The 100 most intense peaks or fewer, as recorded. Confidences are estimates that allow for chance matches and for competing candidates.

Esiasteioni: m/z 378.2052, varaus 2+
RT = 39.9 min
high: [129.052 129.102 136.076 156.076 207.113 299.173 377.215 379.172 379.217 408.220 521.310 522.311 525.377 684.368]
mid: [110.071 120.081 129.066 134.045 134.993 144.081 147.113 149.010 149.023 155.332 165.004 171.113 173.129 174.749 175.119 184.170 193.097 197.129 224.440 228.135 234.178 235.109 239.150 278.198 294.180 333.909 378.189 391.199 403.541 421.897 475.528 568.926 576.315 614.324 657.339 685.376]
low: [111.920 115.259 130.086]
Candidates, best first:
#1 AYINFK | 90%
Formula: C37H54N8O9
Calculated monoisotopic mass: 754.4014 Da
Matched intensity: 49%
Backbone bonds with an ion: 5 of 5
Protein's organism: Homo sapiens
Residues whose order the peaks leave open: none
Fragment annotation: 147.113 y1, 294.180 y2, 408.220 y3, 521.310 y4, 684.368 y5, 235.109 b2, 129.102 y1-H2O, 130.086 y1-NH3, 391.199 y3-NH3, 207.113 a2, 228.135 int IN, 120.081 imm. F, 136.076 imm. Y, 522.311 y4 13C, 685.376 y5 13C

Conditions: The sample was taken from Homo sapiens. The protein sample was treated with trypsin for digestion. Fragmentation method: HCD.